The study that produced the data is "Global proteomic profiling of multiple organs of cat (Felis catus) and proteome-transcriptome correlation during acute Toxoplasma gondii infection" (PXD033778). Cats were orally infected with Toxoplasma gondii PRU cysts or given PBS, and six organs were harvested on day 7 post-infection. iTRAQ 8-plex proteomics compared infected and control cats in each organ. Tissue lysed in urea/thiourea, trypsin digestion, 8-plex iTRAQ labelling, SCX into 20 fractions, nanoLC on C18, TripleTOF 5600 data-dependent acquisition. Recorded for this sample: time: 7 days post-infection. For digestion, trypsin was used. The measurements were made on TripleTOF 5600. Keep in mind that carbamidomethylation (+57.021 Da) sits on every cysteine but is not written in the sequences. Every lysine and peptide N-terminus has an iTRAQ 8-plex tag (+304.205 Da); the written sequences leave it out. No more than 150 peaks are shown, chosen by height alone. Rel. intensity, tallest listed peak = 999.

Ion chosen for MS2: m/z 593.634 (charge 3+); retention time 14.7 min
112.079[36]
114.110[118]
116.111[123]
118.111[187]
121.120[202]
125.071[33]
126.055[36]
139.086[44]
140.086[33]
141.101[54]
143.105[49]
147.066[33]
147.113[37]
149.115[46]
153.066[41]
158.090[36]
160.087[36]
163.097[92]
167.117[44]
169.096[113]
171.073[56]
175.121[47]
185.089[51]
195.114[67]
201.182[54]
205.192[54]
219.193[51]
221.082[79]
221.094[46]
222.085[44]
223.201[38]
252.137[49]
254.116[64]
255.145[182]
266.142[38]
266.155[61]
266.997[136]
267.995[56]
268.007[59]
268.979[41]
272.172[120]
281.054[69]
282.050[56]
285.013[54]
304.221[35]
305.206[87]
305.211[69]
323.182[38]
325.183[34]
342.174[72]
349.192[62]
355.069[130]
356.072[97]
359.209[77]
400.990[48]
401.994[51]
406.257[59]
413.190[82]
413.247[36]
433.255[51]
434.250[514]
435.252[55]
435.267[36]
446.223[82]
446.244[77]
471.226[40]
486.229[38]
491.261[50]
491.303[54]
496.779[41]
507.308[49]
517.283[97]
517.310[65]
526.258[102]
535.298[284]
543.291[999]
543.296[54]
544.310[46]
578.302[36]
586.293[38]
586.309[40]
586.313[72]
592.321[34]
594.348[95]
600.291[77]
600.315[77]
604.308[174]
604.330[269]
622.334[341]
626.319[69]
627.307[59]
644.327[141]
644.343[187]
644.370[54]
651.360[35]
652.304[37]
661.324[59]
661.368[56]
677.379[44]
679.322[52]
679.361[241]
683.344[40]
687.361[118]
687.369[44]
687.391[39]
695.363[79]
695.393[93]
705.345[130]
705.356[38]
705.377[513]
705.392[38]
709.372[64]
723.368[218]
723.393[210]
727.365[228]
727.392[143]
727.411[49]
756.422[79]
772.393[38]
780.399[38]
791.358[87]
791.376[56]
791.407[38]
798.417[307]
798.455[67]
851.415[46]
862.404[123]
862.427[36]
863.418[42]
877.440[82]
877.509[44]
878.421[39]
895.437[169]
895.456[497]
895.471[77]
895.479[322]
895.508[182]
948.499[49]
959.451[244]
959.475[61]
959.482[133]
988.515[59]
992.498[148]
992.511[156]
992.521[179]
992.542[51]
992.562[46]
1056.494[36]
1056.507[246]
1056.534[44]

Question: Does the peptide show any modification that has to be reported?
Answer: Yes. Modification list: oxidation on M8.

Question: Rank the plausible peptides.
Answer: ETSTPPAM[+15.9949]TPSSPR (very high)

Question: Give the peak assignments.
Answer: y1 = 175.121; y2 = 272.172; y3 = 359.209; y4 = 446.244; y5 = 543.291; y6 = 644.343; y7 = 791.376; y8 = 862.404; y9 = 959.451; y10 = 1056.507; b1 = 434.250; b2 = 535.298; b3 = 622.334; b4 = 723.393; b7 = 988.515; y1-NH3 = 158.090; y2-NH3 = 255.145; y3-NH3 = 342.174; y5-NH3 = 526.258; y6-H2O = 626.319; y6-NH3 = 627.307; y9-H2O++ = 471.226; y10-CH4SO = 992.511; b2-H2O = 517.283; b3-H2O = 604.330; b4-H2O = 705.377; a1 = 406.257; a2 = 507.308; internal-PA-CO = 141.101; internal-PP-CO = 167.117; internal-PA = 169.096; internal-PP = 195.114; tag ion = 305.211; reporter ion = 114.110; reporter ion = 116.111; reporter ion = 118.111; reporter ion = 121.120; b1 iso1 = 435.252

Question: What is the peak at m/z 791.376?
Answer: Peak m/z 791.376 -> y7: the last 7 residues (MTPSSPR), charge 1+.

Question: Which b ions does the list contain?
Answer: b1, b2, b3, b4 and b7.

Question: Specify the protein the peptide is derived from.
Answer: Nascent polypeptide-associated complex subunit alpha, muscle-specific form-like (NUP214, A0ABI7X7G9), residues 1123 to 1136.